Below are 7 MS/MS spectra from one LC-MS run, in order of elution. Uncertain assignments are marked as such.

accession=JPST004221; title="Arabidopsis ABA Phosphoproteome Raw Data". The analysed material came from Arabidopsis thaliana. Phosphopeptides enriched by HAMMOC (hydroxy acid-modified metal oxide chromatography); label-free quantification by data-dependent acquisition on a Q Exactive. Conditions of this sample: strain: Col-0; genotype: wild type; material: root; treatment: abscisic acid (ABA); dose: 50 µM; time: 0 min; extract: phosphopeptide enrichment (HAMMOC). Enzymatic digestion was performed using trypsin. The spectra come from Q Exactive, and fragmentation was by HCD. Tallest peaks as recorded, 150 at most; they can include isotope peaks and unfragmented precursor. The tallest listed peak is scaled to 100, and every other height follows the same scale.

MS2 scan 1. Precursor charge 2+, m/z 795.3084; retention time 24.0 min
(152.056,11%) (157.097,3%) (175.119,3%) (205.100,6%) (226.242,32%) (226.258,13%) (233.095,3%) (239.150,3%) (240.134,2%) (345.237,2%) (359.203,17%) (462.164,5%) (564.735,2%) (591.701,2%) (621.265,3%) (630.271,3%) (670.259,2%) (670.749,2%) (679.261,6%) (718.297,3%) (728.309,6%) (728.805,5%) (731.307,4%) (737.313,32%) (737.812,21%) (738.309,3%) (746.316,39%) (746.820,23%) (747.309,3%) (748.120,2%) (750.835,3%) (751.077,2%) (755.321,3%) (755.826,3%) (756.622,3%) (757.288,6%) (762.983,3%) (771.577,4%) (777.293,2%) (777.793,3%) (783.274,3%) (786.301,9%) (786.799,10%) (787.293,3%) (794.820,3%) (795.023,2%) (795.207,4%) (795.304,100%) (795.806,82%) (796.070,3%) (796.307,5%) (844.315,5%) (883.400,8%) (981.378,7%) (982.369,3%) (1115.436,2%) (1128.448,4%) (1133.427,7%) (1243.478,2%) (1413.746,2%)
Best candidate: TMNDFHSSGSS(ph)PSR
ID confidence: 0.95
Intensity explained: 64%; Backbone bonds with an ion: 9 of 13; Precursor neutral mass: 1588.602 Da; Residues the ladder does not order: T1-M2, G9-S11, P12-S13
Ion assignments: y1 = 175.119, y3 = 359.203, y6 = 670.259, y7 = 757.288, y8 = 844.315, y9 = 981.378, y10 = 1128.448, y11 = 1243.478, y12^2+ = 679.261, b2 = 233.095, b4 = 462.164, y9-H3PO4 = 883.400, y12-H3PO4^2+ = 630.271, y12-NH3^2+ = 670.749, b11-H3PO4 = 1133.427, a2 = 205.100, p-H3PO4^2+ = 746.316, p-H2O^2+ = 786.301, p-NH3^2+ = 786.799, p^2+ = 795.304, p-H3PO4^2+ M+1 = 746.820, p-NH3^2+ M+1 = 787.293, p^2+ M+1 = 795.806, p^2+ M+2 = 796.307

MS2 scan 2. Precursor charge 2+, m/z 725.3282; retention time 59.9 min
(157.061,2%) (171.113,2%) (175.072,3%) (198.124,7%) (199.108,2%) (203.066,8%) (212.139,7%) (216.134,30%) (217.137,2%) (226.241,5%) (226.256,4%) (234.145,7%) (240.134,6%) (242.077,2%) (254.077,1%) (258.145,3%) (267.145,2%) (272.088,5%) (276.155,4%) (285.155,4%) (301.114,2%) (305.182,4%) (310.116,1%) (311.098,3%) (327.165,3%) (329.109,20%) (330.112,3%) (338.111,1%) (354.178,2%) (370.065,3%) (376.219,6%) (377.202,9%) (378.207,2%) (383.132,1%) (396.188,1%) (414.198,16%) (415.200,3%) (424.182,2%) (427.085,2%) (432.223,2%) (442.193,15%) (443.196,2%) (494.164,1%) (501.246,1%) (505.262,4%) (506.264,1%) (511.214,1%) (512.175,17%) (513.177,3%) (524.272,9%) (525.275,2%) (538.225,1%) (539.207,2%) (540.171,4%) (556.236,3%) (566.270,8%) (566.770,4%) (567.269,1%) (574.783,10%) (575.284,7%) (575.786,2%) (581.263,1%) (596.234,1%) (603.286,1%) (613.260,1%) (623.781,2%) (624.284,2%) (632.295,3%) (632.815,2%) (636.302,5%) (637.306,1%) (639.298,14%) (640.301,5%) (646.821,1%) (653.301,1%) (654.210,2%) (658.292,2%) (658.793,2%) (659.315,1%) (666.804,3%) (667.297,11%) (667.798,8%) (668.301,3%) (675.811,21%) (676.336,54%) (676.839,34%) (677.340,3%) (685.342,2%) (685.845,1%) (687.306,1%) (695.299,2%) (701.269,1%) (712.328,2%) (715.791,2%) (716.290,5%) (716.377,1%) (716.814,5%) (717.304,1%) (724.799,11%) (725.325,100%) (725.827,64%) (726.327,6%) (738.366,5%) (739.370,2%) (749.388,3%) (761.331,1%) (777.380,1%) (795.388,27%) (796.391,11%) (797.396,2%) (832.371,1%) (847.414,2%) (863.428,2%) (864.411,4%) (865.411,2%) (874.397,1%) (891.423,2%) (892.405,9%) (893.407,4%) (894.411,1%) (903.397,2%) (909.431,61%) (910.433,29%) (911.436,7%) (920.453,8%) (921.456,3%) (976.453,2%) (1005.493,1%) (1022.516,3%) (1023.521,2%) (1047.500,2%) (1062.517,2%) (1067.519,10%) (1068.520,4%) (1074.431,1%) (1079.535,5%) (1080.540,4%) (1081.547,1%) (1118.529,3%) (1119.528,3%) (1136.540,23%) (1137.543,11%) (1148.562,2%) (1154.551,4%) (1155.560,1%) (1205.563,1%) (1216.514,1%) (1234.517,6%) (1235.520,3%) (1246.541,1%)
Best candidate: SKS(ph)FGNLMEAASK
ID confidence: 0.90
Other possibilities: S(ph)KSFGNLMEAASK 0.05
Same sequence; the site is what is uncertain.
Intensity explained: 45%; Backbone bonds with an ion: 10 of 12; Precursor neutral mass: 1448.642 Da; Residues the ladder does not order: S1-K2, S12-K13
Ion assignments for the leading candidate: y2 = 234.145, y3 = 305.182, y4 = 376.219, y5 = 505.262, y6 = 636.302, y7 = 749.388, y8 = 863.428, y8^2+ = 432.223, y9 = 920.453, y10 = 1067.519, y11 = 1234.517, b2 = 216.134, b3 = 383.132, b6 = 701.269, b9 = 1074.431, b11 = 1216.514, y11-H3PO4 = 1136.540, y12-H3PO4^2+ = 632.815, b2-H2O = 198.124, b2-NH3 = 199.108, b3-H3PO4 = 285.155, b6-H3PO4 = 603.286, b7-H3PO4 = 716.377, b8-H3PO4 = 847.414, b9-H3PO4 = 976.453, b10-H3PO4 = 1047.500, b11-H3PO4 = 1118.529, b12-H3PO4 = 1205.563, p-H3PO4^2+ = 676.336, p-NH3^2+ = 716.814, p^2+ = 725.325, b2 M+1 = 217.137, y5 M+1 = 506.264, y6 M+1 = 637.306, p-H3PO4^2+ M+1 = 676.839, p-H3PO4^2+ M+2 = 677.340, p^2+ M+1 = 725.827, p^2+ M+2 = 726.327, y9 M+1 = 921.456, y10 M+1 = 1068.520, b11-H3PO4 M+1 = 1119.528, y11-H3PO4 M+1 = 1137.543, y11 M+1 = 1235.520

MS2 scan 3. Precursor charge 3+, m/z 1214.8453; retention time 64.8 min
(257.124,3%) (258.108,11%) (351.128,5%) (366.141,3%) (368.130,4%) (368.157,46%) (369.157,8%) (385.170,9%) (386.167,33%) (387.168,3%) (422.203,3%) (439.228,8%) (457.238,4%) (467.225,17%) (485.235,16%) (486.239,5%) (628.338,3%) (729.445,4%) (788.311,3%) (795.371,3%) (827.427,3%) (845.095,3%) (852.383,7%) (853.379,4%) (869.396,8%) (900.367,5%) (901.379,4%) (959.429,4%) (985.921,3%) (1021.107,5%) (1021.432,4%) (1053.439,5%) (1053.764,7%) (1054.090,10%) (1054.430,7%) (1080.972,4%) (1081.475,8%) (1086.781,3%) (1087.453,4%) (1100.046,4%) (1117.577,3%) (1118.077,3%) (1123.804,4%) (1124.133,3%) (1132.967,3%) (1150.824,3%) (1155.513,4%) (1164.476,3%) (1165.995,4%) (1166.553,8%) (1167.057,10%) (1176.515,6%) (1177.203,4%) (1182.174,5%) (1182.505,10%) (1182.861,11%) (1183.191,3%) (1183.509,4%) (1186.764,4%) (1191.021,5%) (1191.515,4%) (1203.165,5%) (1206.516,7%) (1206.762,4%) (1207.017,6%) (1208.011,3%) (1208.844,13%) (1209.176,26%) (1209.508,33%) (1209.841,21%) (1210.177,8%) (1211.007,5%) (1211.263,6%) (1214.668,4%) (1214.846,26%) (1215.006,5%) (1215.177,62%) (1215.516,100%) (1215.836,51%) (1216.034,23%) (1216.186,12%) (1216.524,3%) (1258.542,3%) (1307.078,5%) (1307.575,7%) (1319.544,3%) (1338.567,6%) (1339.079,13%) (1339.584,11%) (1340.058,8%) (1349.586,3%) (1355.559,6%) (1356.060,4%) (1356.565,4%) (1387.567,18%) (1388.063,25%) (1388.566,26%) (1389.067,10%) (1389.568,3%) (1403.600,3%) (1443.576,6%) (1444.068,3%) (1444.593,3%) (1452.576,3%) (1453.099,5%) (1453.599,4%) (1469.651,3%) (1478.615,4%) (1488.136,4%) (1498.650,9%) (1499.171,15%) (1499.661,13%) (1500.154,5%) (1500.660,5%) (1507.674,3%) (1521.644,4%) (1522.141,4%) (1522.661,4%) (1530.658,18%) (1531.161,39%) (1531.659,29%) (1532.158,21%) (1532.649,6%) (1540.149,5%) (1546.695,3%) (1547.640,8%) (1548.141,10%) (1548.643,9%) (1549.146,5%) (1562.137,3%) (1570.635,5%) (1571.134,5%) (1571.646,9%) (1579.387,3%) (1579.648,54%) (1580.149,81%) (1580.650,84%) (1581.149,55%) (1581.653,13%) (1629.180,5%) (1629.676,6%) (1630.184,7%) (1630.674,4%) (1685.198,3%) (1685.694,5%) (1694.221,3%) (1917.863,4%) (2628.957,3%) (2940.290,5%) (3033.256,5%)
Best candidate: EQQVPSAEPGEYSPM(ox)PHHSS(ph)LSTSMGPSSYEGR
ID confidence: 0.40
Other possibilities: EQQVPSAEPGEYSPM(ox)PHHS(ph)SLSTSMGPSSYEGR 0.30; EQQVPSAEPGEYS(ph)PM(ox)PHHSSLSTSMGPSSYEGR 0.15; anything else 0.15
Same sequence; the site is what is uncertain.
Precursor neutral mass: 3641.514 Da
Ion assignments for the leading candidate: y7 = 795.371, y8 = 852.383, y12 = 1258.542, y21^2+ = 1164.476, y25^2+ = 1387.567, y29^2+ = 1579.648, y30^2+ = 1629.180, b2 = 258.108, b3 = 386.167, b4 = 485.235, b8 = 869.396, y10-NH3 = 1053.439, y25-H3PO4^2+ = 1338.567, y25-CH4SO^2+ = 1355.559, y26-NH3^2+ = 1443.576, y27-H2O^2+ = 1478.615, y29-H3PO4^2+ = 1530.658, y29-CH4SO^2+ = 1547.640, y29-H2O^2+ = 1570.635, b3-H2O = 368.157, b4-H2O = 467.225, a4 = 457.238, p-H3PO4^3+ = 1182.174, p-H2O^3+ = 1208.844, p^3+ = 1214.846, QQ internal = 257.124, PSAE internal = 385.170, b3-H2O M+1 = 369.157, b3 M+1 = 387.168, b4 M+1 = 486.239, y8 M+1 = 853.379, p-H3PO4^3+ M+1 = 1182.505, p-H2O^3+ M+1 = 1209.176, p-H2O^3+ M+2 = 1209.508, p-H2O^3+ M+3 = 1209.841, p^3+ M+1 = 1215.177, p^3+ M+2 = 1215.516, y25-H3PO4^2+ M+1 = 1339.079, y25-H3PO4^2+ M+2 = 1339.584, y25-CH4SO^2+ M+1 = 1356.060, y25-CH4SO^2+ M+2 = 1356.565, y25^2+ M+1 = 1388.063, y25^2+ M+2 = 1388.566, y25^2+ M+3 = 1389.067, y26-NH3^2+ M+1 = 1444.068, y29-H3PO4^2+ M+1 = 1531.161, y29-H3PO4^2+ M+2 = 1531.659, y29-H3PO4^2+ M+3 = 1532.158, y29-CH4SO^2+ M+1 = 1548.141, y29-CH4SO^2+ M+2 = 1548.643, y29-CH4SO^2+ M+3 = 1549.146, y29-H2O^2+ M+1 = 1571.134, y29-H2O^2+ M+2 = 1571.646, y29^2+ M+1 = 1580.149, y29^2+ M+2 = 1580.650, y29^2+ M+3 = 1581.149, y30^2+ M+1 = 1629.676, y30^2+ M+2 = 1630.184, y30^2+ M+3 = 1630.674

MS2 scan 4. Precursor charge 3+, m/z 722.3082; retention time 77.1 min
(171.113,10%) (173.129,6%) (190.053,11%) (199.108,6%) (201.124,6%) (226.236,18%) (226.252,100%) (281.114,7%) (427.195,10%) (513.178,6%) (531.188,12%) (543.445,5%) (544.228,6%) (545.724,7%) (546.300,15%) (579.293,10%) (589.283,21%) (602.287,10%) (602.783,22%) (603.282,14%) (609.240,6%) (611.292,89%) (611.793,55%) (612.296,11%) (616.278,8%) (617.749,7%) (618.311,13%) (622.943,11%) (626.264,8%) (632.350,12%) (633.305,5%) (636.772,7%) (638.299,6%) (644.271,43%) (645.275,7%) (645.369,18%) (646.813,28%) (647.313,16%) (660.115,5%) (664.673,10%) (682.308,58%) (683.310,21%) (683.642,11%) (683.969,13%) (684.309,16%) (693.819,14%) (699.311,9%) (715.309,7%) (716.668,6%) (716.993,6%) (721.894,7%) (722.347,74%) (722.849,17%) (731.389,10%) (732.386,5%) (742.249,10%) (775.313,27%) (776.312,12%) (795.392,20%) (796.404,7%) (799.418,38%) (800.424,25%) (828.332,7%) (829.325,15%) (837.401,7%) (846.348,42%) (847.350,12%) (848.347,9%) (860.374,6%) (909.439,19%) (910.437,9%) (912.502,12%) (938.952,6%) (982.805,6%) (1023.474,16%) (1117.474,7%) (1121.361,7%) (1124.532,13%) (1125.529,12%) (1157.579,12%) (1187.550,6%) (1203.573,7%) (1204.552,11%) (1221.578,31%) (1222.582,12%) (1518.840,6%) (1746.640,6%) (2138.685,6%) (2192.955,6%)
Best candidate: MSNS(ph)ELMAPTNNLAM(ox)STEK
ID confidence: 0.55
Other possibilities: MS(ph)NSELMAPTNNLAM(ox)STEK 0.35
Same sequence; the site is what is uncertain.
Precursor neutral mass: 2163.903 Da
Ion assignments for the leading candidate: y6 = 682.308, y7 = 795.392, y8 = 909.439, y9 = 1023.474, y10 = 1124.532, y11 = 1221.578, y11^2+ = 611.292, y12^2+ = 646.813, b6 = 742.249, y6-CH4SO = 618.311, y7-CH4SO = 731.389, y11-CH4SO = 1157.579, y11-H2O = 1203.573, y11-NH3 = 1204.552, y11-CH4SO^2+ = 579.293, y11-H2O^2+ = 602.287, y11-NH3^2+ = 602.783, y12-NH3^2+ = 638.299, b5-H3PO4 = 531.188, b6-H3PO4 = 644.271, b7-H3PO4 = 775.313, b8-H3PO4 = 846.348, PT-CO internal = 171.113, PT internal = 199.108, PTNN internal = 427.195, y11-NH3^2+ M+1 = 603.282, y11^2+ M+1 = 611.793, y11^2+ M+2 = 612.296, b6-H3PO4 M+1 = 645.275, y12^2+ M+1 = 647.313, y6 M+1 = 683.310, y6 M+2 = 684.309, y7-CH4SO M+1 = 732.386, b7-H3PO4 M+1 = 776.312, b8-H3PO4 M+1 = 847.350, b8-H3PO4 M+2 = 848.347, y8 M+1 = 910.437, y10 M+1 = 1125.529, y11 M+1 = 1222.582

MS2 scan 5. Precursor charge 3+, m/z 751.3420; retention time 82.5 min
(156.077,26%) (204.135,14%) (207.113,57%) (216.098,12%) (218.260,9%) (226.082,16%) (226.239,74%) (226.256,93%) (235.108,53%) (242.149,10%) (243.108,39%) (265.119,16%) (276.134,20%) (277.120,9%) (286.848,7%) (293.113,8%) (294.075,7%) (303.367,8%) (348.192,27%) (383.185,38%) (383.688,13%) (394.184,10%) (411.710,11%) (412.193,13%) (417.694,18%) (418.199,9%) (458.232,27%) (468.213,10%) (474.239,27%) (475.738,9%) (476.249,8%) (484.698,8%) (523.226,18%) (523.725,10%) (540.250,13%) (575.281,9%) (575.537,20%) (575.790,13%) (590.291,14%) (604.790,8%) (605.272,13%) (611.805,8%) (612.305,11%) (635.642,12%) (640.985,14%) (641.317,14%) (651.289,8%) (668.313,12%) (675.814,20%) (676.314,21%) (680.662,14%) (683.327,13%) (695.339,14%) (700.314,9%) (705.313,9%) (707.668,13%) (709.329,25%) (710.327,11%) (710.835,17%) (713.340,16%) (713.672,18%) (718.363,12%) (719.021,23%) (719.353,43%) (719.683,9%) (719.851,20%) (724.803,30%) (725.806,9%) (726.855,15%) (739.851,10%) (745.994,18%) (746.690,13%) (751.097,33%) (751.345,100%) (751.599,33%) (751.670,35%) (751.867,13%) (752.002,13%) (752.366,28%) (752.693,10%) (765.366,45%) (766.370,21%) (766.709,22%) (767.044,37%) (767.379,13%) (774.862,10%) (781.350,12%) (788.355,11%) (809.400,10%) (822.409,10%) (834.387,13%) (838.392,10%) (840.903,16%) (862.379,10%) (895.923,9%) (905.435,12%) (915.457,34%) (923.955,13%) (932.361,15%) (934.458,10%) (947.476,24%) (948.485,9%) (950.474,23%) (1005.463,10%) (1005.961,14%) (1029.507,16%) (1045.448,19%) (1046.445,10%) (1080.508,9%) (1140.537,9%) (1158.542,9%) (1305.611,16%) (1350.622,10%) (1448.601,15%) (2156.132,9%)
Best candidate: NQSTFLLPSAYDSDKVS(ph)DGK
ID confidence: 0.50
Other possibilities: NQSTFLLPSAYDS(ph)DKVSDGK 0.30; NQSTFLLPS(ph)AYDSDKVSDGK 0.05
Same sequence; the site is what is uncertain.
Precursor neutral mass: 2251.004 Da
Ion assignments for the leading candidate: y2 = 204.135, y5^2+ = 293.113, y13 = 1448.601, y13^2+ = 724.803, y14^2+ = 781.350, y18^2+ = 1005.463, b2 = 243.108, b15^2+ = 834.387, y13-H3PO4 = 1350.622, y13-H3PO4^2+ = 675.814, b2-NH3 = 226.082, p^3+ = 751.345, y13-H3PO4^2+ M+1 = 676.314, y18^2+ M+1 = 1005.961

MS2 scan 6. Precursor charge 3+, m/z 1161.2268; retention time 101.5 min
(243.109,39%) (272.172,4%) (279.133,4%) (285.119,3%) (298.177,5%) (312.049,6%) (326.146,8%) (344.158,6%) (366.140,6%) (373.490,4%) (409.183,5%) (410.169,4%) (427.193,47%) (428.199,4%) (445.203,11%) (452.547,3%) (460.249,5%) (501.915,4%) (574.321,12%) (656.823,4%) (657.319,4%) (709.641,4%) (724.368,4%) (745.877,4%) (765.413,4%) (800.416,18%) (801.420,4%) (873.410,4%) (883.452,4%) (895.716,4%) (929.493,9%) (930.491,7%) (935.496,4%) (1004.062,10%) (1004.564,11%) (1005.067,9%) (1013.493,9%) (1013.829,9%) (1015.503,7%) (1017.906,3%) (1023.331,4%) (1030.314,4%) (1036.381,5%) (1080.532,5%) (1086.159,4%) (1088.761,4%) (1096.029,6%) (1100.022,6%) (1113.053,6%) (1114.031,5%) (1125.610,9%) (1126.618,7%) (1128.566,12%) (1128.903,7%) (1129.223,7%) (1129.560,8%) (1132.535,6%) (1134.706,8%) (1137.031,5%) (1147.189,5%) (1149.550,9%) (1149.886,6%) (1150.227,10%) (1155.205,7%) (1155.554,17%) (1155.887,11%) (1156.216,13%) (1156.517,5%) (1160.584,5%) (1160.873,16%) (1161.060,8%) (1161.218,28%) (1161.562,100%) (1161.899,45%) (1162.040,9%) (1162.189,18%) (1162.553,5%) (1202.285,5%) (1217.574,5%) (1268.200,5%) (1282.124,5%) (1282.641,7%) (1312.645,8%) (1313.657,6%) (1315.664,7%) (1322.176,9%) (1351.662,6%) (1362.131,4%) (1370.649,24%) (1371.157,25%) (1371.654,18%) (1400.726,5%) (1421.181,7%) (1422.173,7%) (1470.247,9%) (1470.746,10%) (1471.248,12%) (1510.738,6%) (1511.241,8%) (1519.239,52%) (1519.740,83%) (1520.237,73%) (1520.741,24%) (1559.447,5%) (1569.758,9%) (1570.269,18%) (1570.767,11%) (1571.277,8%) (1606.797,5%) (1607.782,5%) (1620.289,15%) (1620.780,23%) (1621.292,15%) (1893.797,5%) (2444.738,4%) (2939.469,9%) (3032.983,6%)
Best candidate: NQTTPVTPVEAAFSTETTPVTAEKT(ph)PEPTQTK
ID confidence: 0.85
Other possibilities: anything else 0.15
Intensity explained: 53%; Backbone bonds with an ion: 9 of 31; Precursor neutral mass: 3480.659 Da; Residues the ladder does not order: N1-Q2, P5-V6, P8-A12, F13-T18, P19-T25, P26-E27, P28-K32
Ion assignments: y5 = 574.321, y7 = 800.416, y14 = 1606.797, y20^2+ = 1137.031, y25^2+ = 1370.649, y26^2+ = 1421.181, y28^2+ = 1519.239, y29^2+ = 1569.758, y30^2+ = 1620.289, y30^3+ = 1080.532, b2 = 243.109, b3 = 344.158, b4 = 445.203, y8-H3PO4 = 883.452, y25-NH3^2+ = 1362.131, y28-H3PO4 = 2939.469, y28-H3PO4^2+ = 1470.247, y28-NH3^2+ = 1510.738, b3-H2O = 326.146, b4-H2O = 427.193, b7-H2O = 724.368, p-H3PO4^3+ = 1128.566, p-NH3^3+ = 1155.554, TPV internal = 298.177, b4-H2O M+1 = 428.199, y7 M+1 = 801.420, p-H3PO4^3+ M+1 = 1128.903, p-NH3^3+ M+1 = 1155.887, p-NH3^3+ M+2 = 1156.216, y25^2+ M+1 = 1371.157, y25^2+ M+2 = 1371.654, y28-H3PO4^2+ M+1 = 1470.746, y28-H3PO4^2+ M+2 = 1471.248, y28-NH3^2+ M+1 = 1511.241, y28^2+ M+1 = 1519.740, y28^2+ M+2 = 1520.237, y28^2+ M+3 = 1520.741, y29^2+ M+1 = 1570.269, y29^2+ M+2 = 1570.767, y29^2+ M+3 = 1571.277, y30^2+ M+1 = 1620.780, y30^2+ M+2 = 1621.292

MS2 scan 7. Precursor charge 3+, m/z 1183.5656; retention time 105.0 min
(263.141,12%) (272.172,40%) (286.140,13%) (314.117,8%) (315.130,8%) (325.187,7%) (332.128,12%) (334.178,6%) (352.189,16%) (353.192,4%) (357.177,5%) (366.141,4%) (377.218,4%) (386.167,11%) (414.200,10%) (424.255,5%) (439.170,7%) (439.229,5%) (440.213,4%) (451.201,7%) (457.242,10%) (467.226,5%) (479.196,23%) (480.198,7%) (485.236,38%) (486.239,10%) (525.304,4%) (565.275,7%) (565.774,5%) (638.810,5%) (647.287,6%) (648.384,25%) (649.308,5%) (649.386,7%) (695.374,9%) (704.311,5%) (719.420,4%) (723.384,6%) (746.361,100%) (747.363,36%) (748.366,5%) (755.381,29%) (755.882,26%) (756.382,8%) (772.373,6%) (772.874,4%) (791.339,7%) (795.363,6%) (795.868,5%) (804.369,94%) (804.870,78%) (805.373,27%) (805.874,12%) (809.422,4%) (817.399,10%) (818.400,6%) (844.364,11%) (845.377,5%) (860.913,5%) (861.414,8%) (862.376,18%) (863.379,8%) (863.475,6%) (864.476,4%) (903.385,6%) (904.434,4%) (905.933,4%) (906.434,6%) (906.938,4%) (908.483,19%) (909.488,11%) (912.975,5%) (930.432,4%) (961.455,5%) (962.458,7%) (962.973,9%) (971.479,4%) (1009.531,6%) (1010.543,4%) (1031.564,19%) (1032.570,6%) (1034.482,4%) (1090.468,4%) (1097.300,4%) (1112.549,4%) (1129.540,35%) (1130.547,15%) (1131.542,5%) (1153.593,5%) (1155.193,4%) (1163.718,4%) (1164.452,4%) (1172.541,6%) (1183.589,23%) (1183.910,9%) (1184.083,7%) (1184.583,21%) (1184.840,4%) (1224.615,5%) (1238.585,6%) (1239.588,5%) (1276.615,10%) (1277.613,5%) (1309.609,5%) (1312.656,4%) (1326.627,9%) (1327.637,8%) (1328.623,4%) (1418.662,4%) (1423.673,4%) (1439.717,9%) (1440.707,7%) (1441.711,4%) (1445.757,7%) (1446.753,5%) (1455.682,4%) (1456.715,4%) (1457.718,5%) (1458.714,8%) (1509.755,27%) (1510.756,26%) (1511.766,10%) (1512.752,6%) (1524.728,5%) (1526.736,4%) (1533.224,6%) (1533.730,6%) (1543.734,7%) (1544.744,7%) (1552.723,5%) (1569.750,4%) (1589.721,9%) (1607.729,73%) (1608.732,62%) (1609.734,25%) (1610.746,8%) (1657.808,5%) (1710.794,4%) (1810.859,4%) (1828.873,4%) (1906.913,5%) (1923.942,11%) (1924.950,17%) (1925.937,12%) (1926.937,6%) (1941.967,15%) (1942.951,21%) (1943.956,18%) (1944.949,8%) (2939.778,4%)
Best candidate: DAVAGAPINVTGSASGSNSATIPSM(ox)FPAGSAPPLS(ph)PR
ID confidence: 0.99
Intensity explained: 72%; Backbone bonds with an ion: 22 of 36; Precursor neutral mass: 3547.675 Da; Residues the ladder does not order: D1-V3, P7-I8, G12-S13, S15-N18, S19-T21, P23-M25, P27-A28, P33-L34, P36-R37
Ion assignments: y2 = 272.172, y3 = 439.170, y5 = 649.308, y6 = 746.361, y7 = 817.399, y8 = 904.434, y9 = 961.455, y11 = 1129.540, y11^2+ = 565.275, y12 = 1276.615, y12^2+ = 638.810, y15 = 1607.729, y15^2+ = 804.369, y16^2+ = 860.913, b3 = 286.140, b4 = 357.177, b5 = 414.200, b6 = 485.236, b8 = 695.374, b9 = 809.422, b10 = 908.483, b11 = 1009.531, b13 = 1153.593, b14 = 1224.615, b18 = 1569.750, b21 = 1828.873, b22 = 1941.967, y6-H3PO4 = 648.384, y7-H3PO4 = 719.420, y9-H3PO4 = 863.475, y11-H3PO4 = 1031.564, y15-H3PO4 = 1509.755, y15-CH4SO = 1543.734, y15-H2O = 1589.721, y15-H3PO4^2+ = 755.381, y15-CH4SO^2+ = 772.373, y15-H2O^2+ = 795.363, y29-H2O^2+ = 1418.662, b6-H2O = 467.226, b18-NH3 = 1552.723, b20-NH3 = 1710.794, b21-H2O = 1810.859, b22-H2O = 1923.942, a6 = 457.242, PSM(ox)-H2O internal = 314.117, PIN internal = 325.187, PSM(ox) internal = 332.128, PINV internal = 424.255, PSM(ox)F internal = 479.196, PINVT internal = 525.304, PSM(ox)FPA internal = 647.287, PSM(ox)F internal M+1 = 480.198, b6 M+1 = 486.239, y11^2+ M+1 = 565.774, y6-H3PO4 M+1 = 649.386, y6 M+1 = 747.363, y6 M+2 = 748.366, y15-H3PO4^2+ M+1 = 755.882, y15-H3PO4^2+ M+2 = 756.382, y15-CH4SO^2+ M+1 = 772.874, y15-H2O^2+ M+1 = 795.868, y15^2+ M+1 = 804.870, y15^2+ M+2 = 805.373, y15^2+ M+3 = 805.874, y7 M+1 = 818.400, y16^2+ M+1 = 861.414, y9-H3PO4 M+1 = 864.476, b10 M+1 = 909.488, b11 M+1 = 1010.543, y11-H3PO4 M+1 = 1032.570, y11 M+1 = 1130.547, y11 M+2 = 1131.542, y12 M+1 = 1277.613, y15-H3PO4 M+1 = 1510.756, y15-H3PO4 M+2 = 1511.766, y15-CH4SO M+1 = 1544.744, y15 M+1 = 1608.732, y15 M+2 = 1609.734, y15 M+3 = 1610.746, b22-H2O M+1 = 1924.950